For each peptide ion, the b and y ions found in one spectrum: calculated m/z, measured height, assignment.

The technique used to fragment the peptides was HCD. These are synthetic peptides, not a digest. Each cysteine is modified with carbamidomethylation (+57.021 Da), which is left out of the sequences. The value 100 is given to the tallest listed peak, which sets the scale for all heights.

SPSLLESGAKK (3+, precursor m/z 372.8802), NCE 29
147.113	20	y1
185.092	58	b2
245.653	43	y5(2+)
272.124	16	b3
275.208	18	y2
346.245	7	y3
366.716	28	y7(2+)
385.208	25	b4
403.266	45	y4
423.258	4	y8(2+)
466.774	35	y9(2+)
490.298	100	y5
498.292	5	b5
619.341	62	y6
732.425	85	y7
845.509	6	y8
932.541	16	y9

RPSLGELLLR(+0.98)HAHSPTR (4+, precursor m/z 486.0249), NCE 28
175.119	3	y1
254.161	3	b2
256.153	2	b5(2+)
320.674	4	b6(2+)
334.677	4	y6(2+)
341.193	9	b3
359.197	3	y9(3+)
373.219	14	y3
377.216	9	b7(2+)
396.891	8	y10(3+)
403.207	69	y7(2+)
434.586	3	y11(3+)
454.277	15	b4
460.251	25	y4
481.749	23	y8(2+)
511.299	24	b5
538.291	59	y9(2+)
594.833	54	y10(2+)
597.310	15	y5
640.341	100	b6
651.375	16	y11(2+)
668.347	10	y6
753.425	60	b7
805.406	36	y7
866.509	18	b8

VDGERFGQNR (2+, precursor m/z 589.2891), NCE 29
175.119	3	y1
215.103	2	b2
389.209	5	y6(2+)
474.242	2	y4
482.241	100	y8(2+)
557.268	2	b5
621.310	3	y5
889.416	2	b8
1003.459	4	b9

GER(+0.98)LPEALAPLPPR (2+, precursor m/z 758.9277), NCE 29
187.071	13	b2
272.172	1	y2
344.156	32	b3
369.224	12	y3
457.241	8	b4
530.811	9	y10(2+)
579.361	14	y5
587.353	3	y11(2+)
650.398	11	y6
763.482	6	y7
834.520	5	y8
867.457	1	b8
938.494	1	b9
963.562	3	y9
1060.615	100	y10
1173.699	11	y11

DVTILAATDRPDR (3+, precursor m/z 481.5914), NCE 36
175.119	39	y1
215.103	28	b2
272.154	36	y4(2+)
316.150	13	b3
329.667	2	y5(2+)
380.191	3	y6(2+)
387.199	12	y3
415.709	10	y7(2+)
451.228	37	y8(2+)
507.770	100	y9(2+)
543.300	7	y4
564.312	35	y10(2+)
614.836	89	y11(2+)
759.374	2	y6
830.411	2	y7
901.449	3	y8
1014.533	3	y9

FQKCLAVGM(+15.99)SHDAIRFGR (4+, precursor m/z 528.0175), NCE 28
276.134	18	b2
360.219	12	y6(2+)
374.694	11	b6(2+)
402.533	6	y10(3+)
421.540	26	y11(3+)
424.228	3	b7(2+)
454.563	15	y12(3+)
478.242	8	y13(3+)
486.262	10	y8(2+)
515.937	3	y14(3+)
529.778	31	y9(2+)
564.260	3	b4
569.280	15	y15(3+)
603.296	20	y10(2+)
611.979	69	y16(3+)
631.807	100	y11(2+)
654.665	3	y17(3+)
677.344	3	b5
681.341	45	y12(2+)
716.859	23	y13(2+)
748.381	20	b6
773.401	7	y14(2+)
847.449	5	b7
853.417	13	y15(2+)

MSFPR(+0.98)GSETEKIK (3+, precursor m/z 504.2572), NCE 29
147.113	5	y1
219.080	16	b2
260.197	3	y2
309.695	2	y5(2+)
366.148	2	b3
388.292	3	y3
446.243	9	y8(2+)
517.334	3	y4
524.785	3	y9(2+)
573.312	100	y10(2+)
618.382	8	y5
646.846	31	y11(2+)
690.362	23	y12(2+)
747.425	4	y6
834.457	4	y7
891.478	29	y8
1048.563	2	y9
1145.616	4	y10

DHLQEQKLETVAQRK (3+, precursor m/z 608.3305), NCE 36
147.113	2	y1
253.093	100	b2
303.214	3	y2
351.716	2	y6(2+)
366.177	33	b3
416.238	2	y7(2+)
431.272	7	y3
472.780	4	y8(2+)
494.236	15	b4
496.762	6	b8(2+)
502.310	32	y4
536.827	5	y9(2+)
561.283	3	b9(2+)
600.857	3	y10(2+)
601.378	23	y5
623.278	16	b5
665.378	6	y11(2+)
702.426	45	y6
729.407	8	y12(2+)
751.337	20	b6
785.949	15	y13(2+)
831.468	53	y7
879.432	5	b7
944.552	31	y8
1072.647	7	y9
1200.706	3	y10
1329.749	3	y11

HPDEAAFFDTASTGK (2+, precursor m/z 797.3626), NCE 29
204.134	28	y2
235.119	100	b2
305.182	34	y3
392.214	13	y4
463.251	10	y5
564.299	43	y6
621.263	7	b6
679.326	11	y7
728.833	80	y14(2+)
826.394	12	y8
973.463	36	y9
1030.427	9	b9
1044.500	23	y10
1115.537	25	y11
1244.579	31	y12
1359.606	58	y13
1456.659	39	y14

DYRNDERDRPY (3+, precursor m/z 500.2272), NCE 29
279.134	4	y2
353.685	5	y5(2+)
418.206	100	y6(2+)
435.235	1	y3
475.210	2	b7(2+)
475.720	1	y7(2+)
532.741	3	y8(2+)
549.242	11	b4
664.269	34	b5

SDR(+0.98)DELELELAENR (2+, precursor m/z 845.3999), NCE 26
175.119	15	y1
203.066	12	b2
289.162	27	y2
360.151	18	b3
418.204	42	y3
475.178	12	b4
489.242	69	y4
602.326	59	y5
604.221	10	b5
665.828	6	y11(2+)
717.305	9	b6
731.368	78	y6
744.370	7	y12(2+)
844.452	92	y7
846.348	11	b7
973.495	100	y8
1086.579	54	y9
1201.558	8	b10
1215.622	27	y10
1272.595	5	b11
1330.649	48	y11

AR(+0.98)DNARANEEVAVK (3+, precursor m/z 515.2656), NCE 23
147.113	2	y1
229.130	5	b2
416.287	2	y4
508.280	4	y9(2+)
543.799	5	y10(2+)
545.329	1	y5
600.820	11	y11(2+)
658.334	100	y12(2+)
674.372	1	y6
736.876	2	y13(2+)

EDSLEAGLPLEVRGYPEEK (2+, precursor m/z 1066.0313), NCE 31
147.113	3	y1
245.077	4	b2
276.155	8	y2
332.109	13	b3
445.193	7	b4
502.251	25	y4
574.235	6	b5
645.273	3	b6
658.846	14	y11(2+)
665.314	1	y5
702.294	13	b7
715.388	3	y12(2+)
722.336	3	y6
743.899	6	y13(2+)
779.417	12	y14(2+)
815.378	7	b8
843.938	6	y15(2+)
878.437	6	y7
900.481	3	y16(2+)
943.997	12	y17(2+)
977.505	11	y8
1001.510	1	y18(2+)
1106.548	6	y9
1219.632	3	y10
1316.684	100	y11
1409.727	1	b13
1429.769	7	y12
1486.790	21	y13
1557.827	14	y14
1629.812	7	b15
1686.870	4	y15
1855.907	1	b17

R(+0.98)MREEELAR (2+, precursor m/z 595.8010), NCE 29
175.119	100	y1
246.156	10	y2
359.240	75	y3
445.234	6	b3
451.738	47	y7(2+)
488.283	42	y4
508.745	10	b8(2+)
517.258	75	y8(2+)
617.325	38	y5
703.319	23	b5
746.368	36	y6
832.362	53	b6
902.469	23	y7
945.446	21	b7
1016.483	55	b8